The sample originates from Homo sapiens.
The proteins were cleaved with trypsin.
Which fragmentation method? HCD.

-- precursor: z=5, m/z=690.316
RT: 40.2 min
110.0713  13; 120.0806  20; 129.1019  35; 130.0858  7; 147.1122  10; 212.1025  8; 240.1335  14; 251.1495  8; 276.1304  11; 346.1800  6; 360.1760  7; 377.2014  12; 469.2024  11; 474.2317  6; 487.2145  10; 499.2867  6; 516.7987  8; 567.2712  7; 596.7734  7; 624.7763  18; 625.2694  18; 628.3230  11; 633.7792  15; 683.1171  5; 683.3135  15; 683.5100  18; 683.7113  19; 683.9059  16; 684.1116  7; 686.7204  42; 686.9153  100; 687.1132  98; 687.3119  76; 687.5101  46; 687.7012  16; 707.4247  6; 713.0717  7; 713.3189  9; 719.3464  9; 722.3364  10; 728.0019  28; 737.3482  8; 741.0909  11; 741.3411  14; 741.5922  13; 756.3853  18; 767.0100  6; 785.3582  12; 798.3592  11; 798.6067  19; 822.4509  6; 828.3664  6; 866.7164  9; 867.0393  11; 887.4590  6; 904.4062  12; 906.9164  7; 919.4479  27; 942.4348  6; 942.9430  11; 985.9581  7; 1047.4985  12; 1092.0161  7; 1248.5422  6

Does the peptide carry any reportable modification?
Yes, report carbamidomethylation on C22.

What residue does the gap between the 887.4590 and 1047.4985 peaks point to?
Gap 160.0395: cysteine (C) with carbamidomethylation, residue mass 160.0306.

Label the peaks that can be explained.
147.1122	y1
377.2014	y3
887.4590	y7
1047.4985	y8
785.3582	y12++
906.9164	y14++
942.4348	y15++
985.9581	y16++
728.0019	y18+++
828.3664	y21+++
866.7164	y22+++
904.4062	y23+++
487.2145	b4
737.3482	b6
346.1800	b9+++
633.7792	b11++
129.1019	y1-H2O
130.0858	y1-NH3
360.1760	y3-NH3
240.1335	b2-H2O
469.2024	b4-H2O
719.3464	b6-H2O
474.2317	b8-H2O++
567.2712	b10-H2O++
1248.5422	b11-H2O
624.7763	b11-H2O++
625.2694	b11-NH3++
686.7204	precursor-H2O^5
686.9153	precursor-NH3^5
212.1025	int. PN
251.1495	int. IH
110.0713	imm H
687.1132	precursor-NH3^5 M+1
687.3119	precursor-NH3^5 M+2
687.5101	precursor-NH3^5 M+3
942.9430	y15++ M+1

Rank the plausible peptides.
EKNDIHLDADDPNSADKHRNDC[Carbamidomethyl]PNWITEK [firm, 99%]

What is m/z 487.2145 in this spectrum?
The signal at m/z 487.2145 corresponds to b4, namely the first 4 residues (EKND), charge 1+.